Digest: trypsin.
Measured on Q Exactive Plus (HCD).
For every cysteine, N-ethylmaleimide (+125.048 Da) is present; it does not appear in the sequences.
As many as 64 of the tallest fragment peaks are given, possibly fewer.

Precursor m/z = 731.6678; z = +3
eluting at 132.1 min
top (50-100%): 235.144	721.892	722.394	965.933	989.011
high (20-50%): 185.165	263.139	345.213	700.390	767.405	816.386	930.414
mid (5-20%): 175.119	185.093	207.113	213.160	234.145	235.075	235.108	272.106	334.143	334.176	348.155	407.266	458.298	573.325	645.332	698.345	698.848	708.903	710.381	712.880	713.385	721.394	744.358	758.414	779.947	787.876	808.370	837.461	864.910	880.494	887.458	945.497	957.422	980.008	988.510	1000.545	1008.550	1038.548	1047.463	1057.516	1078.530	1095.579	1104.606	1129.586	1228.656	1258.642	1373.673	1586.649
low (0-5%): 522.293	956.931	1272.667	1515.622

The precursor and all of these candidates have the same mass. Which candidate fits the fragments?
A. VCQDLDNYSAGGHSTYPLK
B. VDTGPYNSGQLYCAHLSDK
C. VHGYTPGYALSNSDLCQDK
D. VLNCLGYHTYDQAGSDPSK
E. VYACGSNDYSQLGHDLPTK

E, that is, VYACGSNDYSQLGHDLPTK. The matched b and y ions number 1 for A, 1 for B, 1 for C, 3 for D and 18 for E.

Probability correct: 99%
Interpreted peaks: 207.113 int YA-CO | 235.108 int YA | 235.144 a2 | 263.139 b2 | 334.176 b3 | 345.213 y3 | 458.298 y4 | 573.325 y5 | 710.381 y6 | 744.358 y13²⁺ | 767.405 y7 | 787.876 y14²⁺ | 816.386 y15²⁺ | 880.494 y8 | 930.414 y16²⁺ | 956.931 y17-H2O²⁺ | 957.422 y17-NH3²⁺ | 965.933 y17²⁺ | 1008.550 y9 | 1047.463 y18²⁺ | 1095.579 y10 | 1258.642 y11 | 1373.673 y12